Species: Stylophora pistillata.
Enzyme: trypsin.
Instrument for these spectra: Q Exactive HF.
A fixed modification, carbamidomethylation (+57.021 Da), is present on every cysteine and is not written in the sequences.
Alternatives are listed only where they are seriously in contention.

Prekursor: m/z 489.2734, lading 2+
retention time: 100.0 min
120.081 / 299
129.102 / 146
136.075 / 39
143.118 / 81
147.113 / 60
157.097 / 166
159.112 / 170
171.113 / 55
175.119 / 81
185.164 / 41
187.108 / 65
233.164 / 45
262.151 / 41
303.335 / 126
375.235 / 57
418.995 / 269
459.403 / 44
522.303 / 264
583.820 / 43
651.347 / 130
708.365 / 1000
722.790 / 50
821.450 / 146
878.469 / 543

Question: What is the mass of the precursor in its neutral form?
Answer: Evaluating 2 × (m/z − 1.00728) gives 976.532 Da.

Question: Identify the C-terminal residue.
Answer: Arginine, R.

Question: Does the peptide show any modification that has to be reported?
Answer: No, none to report.

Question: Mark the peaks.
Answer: 175.119 (y1 +R) | 262.151 (y2 +S) | 375.235 (y3 +L) | 522.303 (y4 +F) | 651.347 (y5 +E) | 708.365 (y6 +G) | 821.450 (y7 +L) | 878.469 (y8 +G) | 157.097 (b2 +VG) | 129.102 (a2) | 143.118 (int GL-28) | 171.113 (int GL) | 120.081 (F immonium)

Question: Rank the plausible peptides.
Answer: VGLGEFLSR
Probability: 99%